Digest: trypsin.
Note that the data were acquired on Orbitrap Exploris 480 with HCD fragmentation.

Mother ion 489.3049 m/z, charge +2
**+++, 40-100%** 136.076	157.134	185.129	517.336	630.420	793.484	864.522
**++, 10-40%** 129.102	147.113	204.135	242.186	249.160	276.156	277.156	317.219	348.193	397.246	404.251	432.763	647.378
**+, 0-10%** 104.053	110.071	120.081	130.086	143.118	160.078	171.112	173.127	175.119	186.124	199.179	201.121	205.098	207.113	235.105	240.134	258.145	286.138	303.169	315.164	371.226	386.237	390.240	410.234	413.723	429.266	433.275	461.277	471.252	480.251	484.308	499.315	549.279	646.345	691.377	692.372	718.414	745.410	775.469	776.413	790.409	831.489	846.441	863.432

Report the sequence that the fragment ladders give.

Precursor m/z 489.3049 at 2+ works out to 976.595 Da neutral mass.

With water plus a proton (19.018) as the starting point, the y ladder from the C-terminus reads:
y1 147.113: +128.095 = K
y2 276.156: +129.043 = E
y3 404.251: +128.095 = K
y4 517.336: +113.085 = L/I
y5 630.420: +113.084 = L/I
y6 793.484: +163.064 = Y
y7 864.522: +71.038 = A
Whole peptide (MH+) minus the last y ion: 113.08 = L/I

b ladder as read from the N-terminus, with a proton (1.007) as the base:
b2 185.129: +184.122 = a gap consistent with A + L/I
b3 348.193: +163.064 = Y
b4 461.277: +113.084 = L/I

Peptide matched to the spectrum: LAYILKEK, computed mass 976.596 Da. The ladders do not distinguish L from I.

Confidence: secure, 99%
Identified fragments: 793.484 -> y6, 864.522 -> y7, 136.076 -> imm. Y, 157.134 -> a2, 517.336 -> y4, 630.420 -> y5, 185.129 -> b2, 129.102 -> y1-18, 397.246 -> y6^2+, 348.193 -> b3, 404.251 -> y3, 249.160 -> int. YI-28, 147.113 -> y1, 432.763 -> y7^2+, 242.186 -> int. LK, 277.156 -> int. YI, 276.156 -> y2, 130.086 -> y1-17, 258.145 -> y2-18, 461.277 -> b4, 390.240 -> int. YIL, 386.237 -> y3-18, 775.469 -> y6-18